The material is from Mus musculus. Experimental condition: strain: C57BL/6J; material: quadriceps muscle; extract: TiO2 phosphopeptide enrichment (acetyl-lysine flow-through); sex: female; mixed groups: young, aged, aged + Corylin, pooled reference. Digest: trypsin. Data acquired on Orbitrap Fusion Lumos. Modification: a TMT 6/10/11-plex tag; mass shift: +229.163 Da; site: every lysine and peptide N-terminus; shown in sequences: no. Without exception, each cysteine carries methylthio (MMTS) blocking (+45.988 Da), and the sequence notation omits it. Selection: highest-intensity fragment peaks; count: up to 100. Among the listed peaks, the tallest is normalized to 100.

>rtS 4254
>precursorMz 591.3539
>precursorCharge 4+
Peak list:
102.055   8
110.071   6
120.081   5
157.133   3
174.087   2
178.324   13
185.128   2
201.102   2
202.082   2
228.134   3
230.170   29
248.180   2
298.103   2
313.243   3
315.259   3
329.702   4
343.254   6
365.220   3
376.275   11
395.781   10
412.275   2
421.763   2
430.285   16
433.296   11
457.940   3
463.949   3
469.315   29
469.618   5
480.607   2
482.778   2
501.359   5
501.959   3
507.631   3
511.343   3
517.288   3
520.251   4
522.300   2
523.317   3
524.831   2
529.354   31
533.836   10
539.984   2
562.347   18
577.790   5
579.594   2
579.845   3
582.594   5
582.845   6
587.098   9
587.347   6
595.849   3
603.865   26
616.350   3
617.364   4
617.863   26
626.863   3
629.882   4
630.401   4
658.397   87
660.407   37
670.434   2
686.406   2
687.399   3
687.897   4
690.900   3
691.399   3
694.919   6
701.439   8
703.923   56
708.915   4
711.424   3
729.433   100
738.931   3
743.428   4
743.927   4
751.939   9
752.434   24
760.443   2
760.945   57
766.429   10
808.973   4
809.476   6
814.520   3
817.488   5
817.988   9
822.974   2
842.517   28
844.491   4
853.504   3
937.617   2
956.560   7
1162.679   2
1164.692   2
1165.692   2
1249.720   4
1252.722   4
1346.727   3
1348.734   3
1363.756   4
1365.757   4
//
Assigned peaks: [(376.275, "y1 +K"), (433.296, "y2 +G"), (395.781, "y3²⁺ +K"), (937.617, "y4 +F"), (469.315, "y4²⁺"), (533.836, "y5²⁺ +E"), (562.347, "y6²⁺ +G"), (603.865, "y7²⁺ +T(-h2o)"), (660.407, "y8²⁺ +L"), (703.923, "y9²⁺ +S"), (469.618, "y9³⁺"), (760.945, "y10²⁺ +N"), (507.631, "y10³⁺"), (817.488, "y11²⁺ +L"), (343.254, "b1 +L"), (430.285, "b2 +S"), (529.354, "b3 +V"), (658.397, "b4 +E"), (729.433, "b5 +A"), (842.517, "b6 +L"), (956.560, "b7 +N"), (524.831, "y5-H2O²⁺"), (694.919, "y9-H2O²⁺"), (751.939, "y10-H2O²⁺"), (752.434, "y10-NH3²⁺"), (808.973, "y11-NH3²⁺"), (844.491, "y12-NH3²⁺"), (412.275, "b2-H2O"), (511.343, "b3-H2O"), (711.424, "b5-H2O"), (315.259, "a1"), (501.359, "a3"), (630.401, "a4"), (701.439, "a5"), (814.520, "a6"), (587.098, "parent-NH3⁴⁺"), (157.133, "AL-CO internal"), (174.087, "NS-CO internal"), (185.128, "AL internal"), (202.082, "NS internal"), (228.134, "LN internal"), (691.399, "GEFK internal"), (102.055, "Imm-E"), (120.081, "Imm-F"), (230.170, "whole tag"), (587.347, "parent-NH3⁴⁺ 13C"), (809.476, "y11-NH3²⁺ 13C"), (817.988, "y11²⁺ 13C")]
ID: LSVEALNSLT(-h2o)GEFKGK
Match probability: 0.90
Alternative assignments: n/a
Calculated mass: 2361.3876 Da; Precursor error: -0.5 ppm; Cleavages seen: 15 of 15; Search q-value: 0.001; From protein: Creatine kinase M-type (Ckm, P07310); Position in protein: 157-172